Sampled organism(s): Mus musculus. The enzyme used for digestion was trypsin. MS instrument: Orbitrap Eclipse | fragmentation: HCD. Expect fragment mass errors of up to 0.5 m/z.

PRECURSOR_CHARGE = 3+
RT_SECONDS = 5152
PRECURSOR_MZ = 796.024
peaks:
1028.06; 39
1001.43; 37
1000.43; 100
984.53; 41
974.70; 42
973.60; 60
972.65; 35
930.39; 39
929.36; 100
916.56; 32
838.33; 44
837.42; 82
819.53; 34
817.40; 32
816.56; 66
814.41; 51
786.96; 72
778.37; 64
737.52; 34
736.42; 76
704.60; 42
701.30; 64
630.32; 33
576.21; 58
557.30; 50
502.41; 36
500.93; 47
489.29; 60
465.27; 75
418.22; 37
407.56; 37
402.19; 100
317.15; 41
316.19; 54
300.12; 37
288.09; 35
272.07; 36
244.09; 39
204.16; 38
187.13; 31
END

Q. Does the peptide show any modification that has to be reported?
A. Yes, specifically carbamidomethylation on C17.

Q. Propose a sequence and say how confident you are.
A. PMGTDQAIDALSSDFTC[Carbamidomethyl]SSPTGK (very high, 99%)

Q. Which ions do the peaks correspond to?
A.
204.16 y2
402.19 y4
489.29 y5
557.30 b11++
576.21 y6
630.32 b6
701.30 b7
736.42 y7
737.52 y7 M+1
786.96 y15++
814.41 b8
837.42 y8
838.33 y8 M+1
929.36 b9
930.39 b9 M+1
984.53 y9
1000.43 b10 or y19++

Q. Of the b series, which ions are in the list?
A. b6, b7, b8, b9 and b11.

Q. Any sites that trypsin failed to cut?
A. None were missed.

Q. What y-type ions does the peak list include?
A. y2, y4, y5, y6, y7, y8, y9 and y15.

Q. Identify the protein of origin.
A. Calpastatin (Cast, P51125), residues 306 to 328.